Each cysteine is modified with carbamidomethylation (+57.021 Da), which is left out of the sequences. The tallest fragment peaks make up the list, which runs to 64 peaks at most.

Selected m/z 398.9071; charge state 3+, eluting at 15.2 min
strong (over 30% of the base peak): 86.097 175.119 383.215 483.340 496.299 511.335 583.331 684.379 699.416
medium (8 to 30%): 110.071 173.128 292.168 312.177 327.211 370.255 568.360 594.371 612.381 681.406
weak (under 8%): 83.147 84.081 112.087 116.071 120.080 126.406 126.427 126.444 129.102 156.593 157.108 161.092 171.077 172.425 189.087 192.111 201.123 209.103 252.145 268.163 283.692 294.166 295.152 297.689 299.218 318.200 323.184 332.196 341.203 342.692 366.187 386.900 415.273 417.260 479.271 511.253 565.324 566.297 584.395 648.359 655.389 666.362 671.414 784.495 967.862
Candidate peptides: {"RAVALTSLAHR": 0.99}
Monoisotopic mass: 1193.6993 Da | Mass error: +0.2 ppm | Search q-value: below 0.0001 | Protein match: Xaa-Pro aminopeptidase (SMACR_02260, A0A8S8ZKV1) | Taxon: Sordaria macrospora | Stretches of unproven order: R1-V3, A4-L5
Annotated peaks: 86.097 -> imm(L/I) | 110.071 -> imm(H) | 112.087 -> imm(R-17) | 156.593 -> y2^2+ | 157.108 -> y1-18 | 161.092 -> internal TS-28 | 171.077 -> internal TS-18 | 173.128 -> internal SL-28 | 175.119 -> y1 | 189.087 -> internal TS | 192.111 -> y3^2+ | 201.123 -> internal SL | 209.103 -> internal AH | 292.168 -> y5^2+ | 294.166 -> y2-18 | 295.152 -> y2-17 | 297.689 -> b6-18^2+ | 299.218 -> a3 | 312.177 -> y2 | 327.211 -> b3 | 341.203 -> b7-18^2+ | 342.692 -> y6^2+ | 366.187 -> y3-17 | 383.215 -> y3 | 479.271 -> y4-17 | 483.340 -> a5 | 496.299 -> y4 | 511.335 -> b5 | 565.324 -> y5-18 | 583.331 -> y5 | 594.371 -> b6-18 | 612.381 -> b6 | 666.362 -> y6-18 | 681.406 -> b7-18 | 684.379 -> y6 | 699.416 -> b7

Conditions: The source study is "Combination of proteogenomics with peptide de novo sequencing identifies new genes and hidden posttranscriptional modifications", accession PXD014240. The sample analysed here came from Sordaria macrospora. Sample details: strain: R19027 (wild type); genotype: wild type; genome: PRJNA391581; material: mycelium; time: 7 days; medium: BMM liquid medium; method: trypsin digestion, pH 8. Proteins were proteolysed with trypsin.